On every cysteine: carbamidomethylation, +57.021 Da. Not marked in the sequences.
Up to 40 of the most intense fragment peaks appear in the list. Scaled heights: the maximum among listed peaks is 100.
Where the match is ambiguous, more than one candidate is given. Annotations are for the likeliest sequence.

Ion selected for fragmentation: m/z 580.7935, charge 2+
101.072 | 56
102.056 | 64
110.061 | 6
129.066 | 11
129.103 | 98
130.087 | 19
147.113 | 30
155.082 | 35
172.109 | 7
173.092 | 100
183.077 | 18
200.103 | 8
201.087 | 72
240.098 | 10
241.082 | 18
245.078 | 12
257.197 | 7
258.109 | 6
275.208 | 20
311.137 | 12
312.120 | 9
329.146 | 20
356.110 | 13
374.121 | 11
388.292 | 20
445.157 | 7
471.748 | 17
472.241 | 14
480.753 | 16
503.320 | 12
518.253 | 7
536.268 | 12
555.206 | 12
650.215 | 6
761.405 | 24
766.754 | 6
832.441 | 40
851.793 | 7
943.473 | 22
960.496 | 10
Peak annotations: y1 = 147.113, y2 = 275.208, y3 = 388.292, y4 = 503.320, y6 = 761.405, y7 = 832.441, y8 = 960.496, y8^2 = 480.753, b2 = 201.087, b3 = 329.146, y1-18 = 129.103, y1-17 = 130.087, y2-18 = 257.197, y8-17 = 943.473, y8-18^2 = 471.748, y8-17^2 = 472.241, y9-18^2 = 536.268, b2-18 = 183.077, b3-18 = 311.137, b3-17 = 312.120, a2 = 173.092, internal QA-28 = 172.109, internal QA = 200.103, internal EQ-18 = 240.098, internal ED = 245.078, internal EQ = 258.109, internal EED-18 = 356.110, internal EED = 374.121, internal AEED = 445.157, immonium Q = 101.072, immonium E = 102.056
Proposed peptide: AEQAEEDLKK (very high, 99%)
Precursor error: +0.3 ppm | Intensity explained: 88% | Backbone bonds with an ion: 7 of 9 | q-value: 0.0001 | Order not shown by the fragments: A1-E2

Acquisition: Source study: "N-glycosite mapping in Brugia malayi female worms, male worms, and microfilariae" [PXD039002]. Derived from Brugia malayi. Recorded for this sample: material: whole worms; time: adult male; treatment: PNGase F deglycosylation in 18O water; extract: total tryptic peptides (no enrichment). Proteins were subjected to digestion with trypsin. Mass spectrometer used: Q Exactive.